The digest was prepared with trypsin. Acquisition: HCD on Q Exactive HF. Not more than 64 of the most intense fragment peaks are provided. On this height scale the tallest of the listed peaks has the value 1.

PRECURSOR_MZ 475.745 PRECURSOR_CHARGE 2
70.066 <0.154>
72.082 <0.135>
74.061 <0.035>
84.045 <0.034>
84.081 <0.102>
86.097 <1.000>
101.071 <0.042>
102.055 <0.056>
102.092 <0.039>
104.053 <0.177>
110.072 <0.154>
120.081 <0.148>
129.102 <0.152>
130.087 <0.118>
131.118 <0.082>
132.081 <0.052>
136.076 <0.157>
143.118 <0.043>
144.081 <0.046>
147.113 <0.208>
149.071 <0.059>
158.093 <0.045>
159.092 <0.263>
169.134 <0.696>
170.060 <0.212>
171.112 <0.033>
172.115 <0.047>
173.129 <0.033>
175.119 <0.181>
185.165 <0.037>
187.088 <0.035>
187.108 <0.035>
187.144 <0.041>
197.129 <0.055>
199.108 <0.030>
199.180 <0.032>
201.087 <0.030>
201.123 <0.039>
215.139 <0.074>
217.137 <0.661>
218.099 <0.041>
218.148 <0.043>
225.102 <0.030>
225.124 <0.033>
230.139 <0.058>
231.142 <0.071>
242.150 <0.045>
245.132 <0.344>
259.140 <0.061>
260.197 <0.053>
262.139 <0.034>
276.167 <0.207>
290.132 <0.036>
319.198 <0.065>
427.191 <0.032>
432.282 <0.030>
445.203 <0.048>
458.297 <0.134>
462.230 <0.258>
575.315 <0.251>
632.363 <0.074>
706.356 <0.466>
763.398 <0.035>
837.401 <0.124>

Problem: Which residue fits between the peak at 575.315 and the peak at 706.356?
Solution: A gap of 131.041 fits methionine (M), residue mass 131.040.

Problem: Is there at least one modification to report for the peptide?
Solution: None to report.

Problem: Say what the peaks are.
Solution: {"74.061": "imm(T)", "84.045": "imm(E-H2O)", "86.097": "imm(L/I)", "102.055": "imm(E)", "104.053": "imm(M)", "143.118": "internal LG-CO", "158.093": "y1-NH3", "171.112": "internal LG", "175.119": "y1", "217.137": "a2", "245.132": "b2", "259.140": "y2-NH3", "276.167": "y2", "445.203": "y4-NH3", "462.230": "y4", "575.315": "y5", "706.356": "y6", "837.401": "y7"}

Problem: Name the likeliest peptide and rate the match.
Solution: LMMLGETR [almost certain]

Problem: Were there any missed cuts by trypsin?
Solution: None.

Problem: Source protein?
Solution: Spectrin alpha chain (spc-1, Q21408, Caenorhabditis elegans), residues 1070 to 1077.

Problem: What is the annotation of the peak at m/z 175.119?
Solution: The ion y1 gives the peak at m/z 175.119; it corresponds to the last residue (R), charge 1+.

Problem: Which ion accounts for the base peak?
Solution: For m/z 86.097, the assignment is imm(L/I): the immonium ion of leucine or isoleucine.